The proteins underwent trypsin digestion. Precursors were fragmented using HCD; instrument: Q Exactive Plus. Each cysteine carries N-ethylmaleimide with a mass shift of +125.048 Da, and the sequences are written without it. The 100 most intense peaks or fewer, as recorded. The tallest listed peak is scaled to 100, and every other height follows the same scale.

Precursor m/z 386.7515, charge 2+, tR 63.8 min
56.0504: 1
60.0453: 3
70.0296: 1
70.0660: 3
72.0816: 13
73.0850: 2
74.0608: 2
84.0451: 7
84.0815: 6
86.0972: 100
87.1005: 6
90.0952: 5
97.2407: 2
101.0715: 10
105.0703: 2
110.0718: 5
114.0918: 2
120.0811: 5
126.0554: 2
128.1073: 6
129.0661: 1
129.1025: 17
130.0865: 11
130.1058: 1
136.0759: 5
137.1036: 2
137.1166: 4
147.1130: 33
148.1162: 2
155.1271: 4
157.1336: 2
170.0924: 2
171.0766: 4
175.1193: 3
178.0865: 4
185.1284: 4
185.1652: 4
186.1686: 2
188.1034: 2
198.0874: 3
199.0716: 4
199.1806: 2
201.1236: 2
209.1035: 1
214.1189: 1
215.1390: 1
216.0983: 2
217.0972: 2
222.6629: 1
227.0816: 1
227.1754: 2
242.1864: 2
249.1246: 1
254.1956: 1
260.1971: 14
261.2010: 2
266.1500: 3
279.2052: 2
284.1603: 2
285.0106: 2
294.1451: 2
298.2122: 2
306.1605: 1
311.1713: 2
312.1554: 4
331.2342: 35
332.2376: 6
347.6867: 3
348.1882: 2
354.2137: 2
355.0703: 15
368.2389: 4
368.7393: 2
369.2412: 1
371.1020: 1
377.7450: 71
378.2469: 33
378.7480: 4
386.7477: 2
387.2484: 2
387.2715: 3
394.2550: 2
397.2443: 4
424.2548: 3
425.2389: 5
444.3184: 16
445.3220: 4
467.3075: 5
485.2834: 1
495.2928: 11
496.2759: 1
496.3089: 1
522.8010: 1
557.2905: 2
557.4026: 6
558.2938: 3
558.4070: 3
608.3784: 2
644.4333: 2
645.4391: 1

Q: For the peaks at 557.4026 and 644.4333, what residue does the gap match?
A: The gap is 87.0307, which matches serine (S), residue mass 87.0320.

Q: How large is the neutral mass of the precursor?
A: It comes to 771.488 Da, via (m/z − 1.00728) × 2.

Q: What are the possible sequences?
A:
#1 QSLLALK	99%

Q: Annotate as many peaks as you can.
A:
60.0453 → imm S
84.0451 → imm Q-NH3
84.0815 → imm K-NH3
86.0972 → imm L/I
87.1005 → imm L/I M+1
101.0715 → a1
129.1025 → y1-H2O
130.0865 → y1-NH3
130.1058 → y1-H2O M+1
147.1130 → y1
148.1162 → y1 M+1
157.1336 → int LA-CO
185.1284 → int LA
188.1034 → a2
198.0874 → b2-H2O
199.0716 → b2-NH3
199.1806 → int LL-CO
201.1236 → int SL
216.0983 → b2
222.6629 → y4²⁺
227.1754 → int LL
242.1864 → y2-H2O
260.1971 → y2
261.2010 → y2 M+1
279.2052 → y5²⁺
298.2122 → int LLA
311.1713 → b3-H2O
312.1554 → b3-NH3
331.2342 → y3
332.2376 → y3 M+1
377.7450 → prec-H2O²⁺
378.2469 → prec-H2O²⁺ M+1
378.7480 → prec-H2O²⁺ M+2
386.7477 → prec²⁺
387.2484 → prec²⁺ M+1
424.2548 → b4-H2O
425.2389 → b4-NH3
444.3184 → y4
445.3220 → y4 M+1
495.2928 → b5-H2O
496.2759 → b5-NH3
557.4026 → y5
558.4070 → y5 M+1
608.3784 → b6-H2O
644.4333 → y6
645.4391 → y6 M+1

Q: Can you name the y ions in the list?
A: y1, y2, y3, y4, y5 and y6.

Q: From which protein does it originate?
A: Sorting nexin 6, isoform B (Snx6, M9NDI3), residues 446 to 452; it is shared, with other genes numbering 2.

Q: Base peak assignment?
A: mz=86.0972; ion=imm L/I; description=the immonium ion of leucine or isoleucine